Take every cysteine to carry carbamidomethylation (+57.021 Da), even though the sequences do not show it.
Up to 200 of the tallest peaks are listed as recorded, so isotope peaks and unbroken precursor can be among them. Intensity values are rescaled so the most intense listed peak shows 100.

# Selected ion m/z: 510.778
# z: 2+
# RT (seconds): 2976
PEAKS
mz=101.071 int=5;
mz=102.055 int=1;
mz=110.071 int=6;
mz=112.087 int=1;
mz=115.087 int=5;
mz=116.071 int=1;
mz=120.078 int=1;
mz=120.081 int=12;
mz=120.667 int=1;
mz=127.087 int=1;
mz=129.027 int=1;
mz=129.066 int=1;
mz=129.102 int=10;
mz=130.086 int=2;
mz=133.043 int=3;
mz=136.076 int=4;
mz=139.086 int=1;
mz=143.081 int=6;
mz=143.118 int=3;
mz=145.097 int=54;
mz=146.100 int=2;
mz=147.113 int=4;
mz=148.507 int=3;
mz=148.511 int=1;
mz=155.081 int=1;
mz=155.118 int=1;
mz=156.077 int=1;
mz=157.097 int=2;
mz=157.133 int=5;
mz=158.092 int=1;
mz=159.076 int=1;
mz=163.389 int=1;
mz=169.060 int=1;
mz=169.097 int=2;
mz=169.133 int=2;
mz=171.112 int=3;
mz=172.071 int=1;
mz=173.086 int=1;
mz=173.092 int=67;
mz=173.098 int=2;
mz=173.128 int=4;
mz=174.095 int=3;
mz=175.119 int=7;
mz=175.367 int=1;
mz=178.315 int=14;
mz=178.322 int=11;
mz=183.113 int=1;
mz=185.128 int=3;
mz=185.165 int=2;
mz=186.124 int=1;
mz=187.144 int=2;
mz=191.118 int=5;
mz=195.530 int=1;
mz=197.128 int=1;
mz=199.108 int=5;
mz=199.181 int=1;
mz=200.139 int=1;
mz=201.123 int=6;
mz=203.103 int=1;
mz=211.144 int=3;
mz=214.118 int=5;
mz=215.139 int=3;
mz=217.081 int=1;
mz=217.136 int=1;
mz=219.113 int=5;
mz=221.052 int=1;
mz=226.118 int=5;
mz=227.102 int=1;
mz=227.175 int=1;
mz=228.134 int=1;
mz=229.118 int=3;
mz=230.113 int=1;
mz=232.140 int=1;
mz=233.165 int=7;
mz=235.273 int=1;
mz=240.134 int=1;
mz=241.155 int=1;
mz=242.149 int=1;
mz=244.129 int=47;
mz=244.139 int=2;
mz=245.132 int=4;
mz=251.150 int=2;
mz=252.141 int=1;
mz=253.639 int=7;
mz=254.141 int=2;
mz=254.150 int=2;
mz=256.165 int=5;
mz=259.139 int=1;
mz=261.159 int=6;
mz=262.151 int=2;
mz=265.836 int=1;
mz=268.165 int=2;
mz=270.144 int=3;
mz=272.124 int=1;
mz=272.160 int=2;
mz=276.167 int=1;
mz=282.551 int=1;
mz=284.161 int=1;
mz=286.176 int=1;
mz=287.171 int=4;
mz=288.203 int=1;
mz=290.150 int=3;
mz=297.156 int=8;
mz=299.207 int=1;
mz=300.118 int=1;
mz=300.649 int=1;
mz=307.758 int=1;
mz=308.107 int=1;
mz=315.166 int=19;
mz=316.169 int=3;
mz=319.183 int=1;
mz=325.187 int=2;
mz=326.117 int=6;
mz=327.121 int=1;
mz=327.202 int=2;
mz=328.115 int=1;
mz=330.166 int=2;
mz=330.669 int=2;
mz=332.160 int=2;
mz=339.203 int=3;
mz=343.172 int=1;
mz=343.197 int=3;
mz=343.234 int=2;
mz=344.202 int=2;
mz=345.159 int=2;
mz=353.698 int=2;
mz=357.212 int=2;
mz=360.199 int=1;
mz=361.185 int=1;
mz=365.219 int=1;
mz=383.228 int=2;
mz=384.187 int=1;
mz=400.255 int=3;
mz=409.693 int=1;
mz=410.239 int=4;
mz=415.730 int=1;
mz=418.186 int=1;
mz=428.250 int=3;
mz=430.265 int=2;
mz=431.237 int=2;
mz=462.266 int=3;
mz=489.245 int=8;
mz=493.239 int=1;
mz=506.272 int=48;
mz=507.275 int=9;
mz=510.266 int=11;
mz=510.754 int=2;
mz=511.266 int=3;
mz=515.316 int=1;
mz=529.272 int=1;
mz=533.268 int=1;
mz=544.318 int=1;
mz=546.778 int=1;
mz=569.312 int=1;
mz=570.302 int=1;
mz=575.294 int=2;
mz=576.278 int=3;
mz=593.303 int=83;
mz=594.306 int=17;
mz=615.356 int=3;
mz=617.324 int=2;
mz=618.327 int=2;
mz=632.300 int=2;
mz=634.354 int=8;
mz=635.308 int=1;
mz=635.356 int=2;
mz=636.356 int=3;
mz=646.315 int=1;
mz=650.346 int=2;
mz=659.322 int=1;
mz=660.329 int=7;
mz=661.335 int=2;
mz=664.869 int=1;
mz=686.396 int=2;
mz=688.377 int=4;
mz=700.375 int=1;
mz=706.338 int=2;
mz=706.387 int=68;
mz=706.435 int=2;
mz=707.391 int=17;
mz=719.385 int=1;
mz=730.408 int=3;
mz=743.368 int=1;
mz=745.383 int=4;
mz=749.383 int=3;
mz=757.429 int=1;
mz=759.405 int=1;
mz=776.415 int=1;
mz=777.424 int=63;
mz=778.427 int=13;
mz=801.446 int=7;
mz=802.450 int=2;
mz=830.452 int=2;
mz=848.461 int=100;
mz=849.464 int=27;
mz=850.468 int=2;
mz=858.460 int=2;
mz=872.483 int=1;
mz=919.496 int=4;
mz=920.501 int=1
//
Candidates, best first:
- TAAALSPFSR	99%
Modified residues: none
Molecular formula: C45H73N13O14
Intensity explained: 70%
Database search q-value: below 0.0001
Neutral mass: 1019.541 Da
Order taken from the database: P7-F8
Peak annotations: 175.119 [y1] | 262.151 [y2] | 506.272 [y4] | 593.303 [y5] | 297.156 [y5++] | 706.387 [y6] | 353.698 [y6++] | 777.424 [y7] | 848.461 [y8] | 919.496 [y9] | 173.092 [b2] | 244.129 [b3] | 315.166 [b4] | 428.250 [b5] | 759.405 [b8] | 158.092 [y1-NH3] | 244.139 [y2-H2O] | 489.245 [y4-NH3] | 575.294 [y5-H2O] | 576.278 [y5-NH3] | 688.377 [y6-H2O] | 830.452 [y8-H2O] | 415.730 [y8-H2O++] | 155.081 [b2-H2O] | 226.118 [b3-H2O] | 410.239 [b5-H2O] | 145.097 [a2] | 287.171 [a4] | 400.255 [a5] | 115.087 [internal AA-CO] | 143.081 [internal AA] | 157.133 [internal AL-CO] | 173.128 [internal LS-CO] | 183.113 [internal LS-H2O] | 185.128 [internal AL] | 201.123 [internal LS] | 214.118 [internal AAA] | 254.150 [internal ALS-H2O] | 256.165 [internal AAL] | 272.160 [internal ALS] | 327.202 [internal AAAL] | 332.160 [internal SPF] | 343.197 [internal AALS] | 112.087 [imm R-NH3] | 120.081 [imm F] | 146.100 [a2 M+1] | 174.095 [b2 M+1] | 245.132 [b3 M+1] | 316.169 [b4 M+1] | 507.275 [y4 M+1] | 594.306 [y5 M+1] | 707.391 [y6 M+1] | 778.427 [y7 M+1] | 849.464 [y8 M+1] | 850.468 [y8 M+2] | 920.501 [y9 M+1]

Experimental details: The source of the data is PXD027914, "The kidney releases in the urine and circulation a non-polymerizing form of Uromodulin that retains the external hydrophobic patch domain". Experimental condition: organism: Homo sapiens; method: Orbitrap Fusion Lumos, trypsin digest, EThcD. Digest: trypsin. Fragmentation was done with HCD.